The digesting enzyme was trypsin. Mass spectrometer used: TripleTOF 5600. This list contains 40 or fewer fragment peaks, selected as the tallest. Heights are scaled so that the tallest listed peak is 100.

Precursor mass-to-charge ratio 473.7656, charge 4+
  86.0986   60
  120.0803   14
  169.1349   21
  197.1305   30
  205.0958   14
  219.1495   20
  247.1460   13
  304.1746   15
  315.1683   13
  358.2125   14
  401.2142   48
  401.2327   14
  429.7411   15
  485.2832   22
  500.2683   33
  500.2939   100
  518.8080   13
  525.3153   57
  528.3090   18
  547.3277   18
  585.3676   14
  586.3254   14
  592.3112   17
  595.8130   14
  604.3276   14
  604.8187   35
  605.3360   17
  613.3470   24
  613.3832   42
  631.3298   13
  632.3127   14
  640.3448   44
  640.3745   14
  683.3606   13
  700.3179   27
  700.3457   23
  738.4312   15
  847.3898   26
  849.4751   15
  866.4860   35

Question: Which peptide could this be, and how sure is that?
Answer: FGVPVIADGGIQNVGHIAK
Posterior probability: 99%
Alternative assignments: n/a

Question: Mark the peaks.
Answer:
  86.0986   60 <imm(L/I)>
  120.0803   14 <imm(F)>
  169.1349   21 <VP-CO internal>
  197.1305   30 <VP internal>
  205.0958   14 <b2>
  219.1495   20 <?>
  247.1460   13 <?>
  304.1746   15 <?>
  315.1683   13 <?>
  358.2125   14 <?>
  401.2142   48 <b4>
  401.2327   14 <?>
  429.7411   15 <?>
  485.2832   22 <?>
  500.2683   33 <?>
  500.2939   100 <b5>
  518.8080   13 <y10²⁺>
  525.3153   57 <y5>
  528.3090   18 <?>
  547.3277   18 <?>
  585.3676   14 <?>
  586.3254   14 <?>
  592.3112   17 <?>
  595.8130   14 <y12-H2O²⁺>
  604.3276   14 <?>
  604.8187   35 <y12²⁺>
  605.3360   17 <?>
  613.3470   24 <?>
  613.3832   42 <?>
  631.3298   13 <y13-H2O²⁺>
  632.3127   14 <?>
  640.3448   44 <y13²⁺>
  640.3745   14 <?>
  683.3606   13 <?>
  700.3179   27 <?>
  700.3457   23 <?>
  738.4312   15 <y7>
  847.3898   26 <?>
  849.4751   15 <?>
  866.4860   35 <y8>

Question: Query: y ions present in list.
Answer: y5, y7, y8, y10, y12 and y13.

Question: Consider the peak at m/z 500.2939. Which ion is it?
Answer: m/z 500.2939, ion b5, the first 5 residues (FGVPV), charge 1+.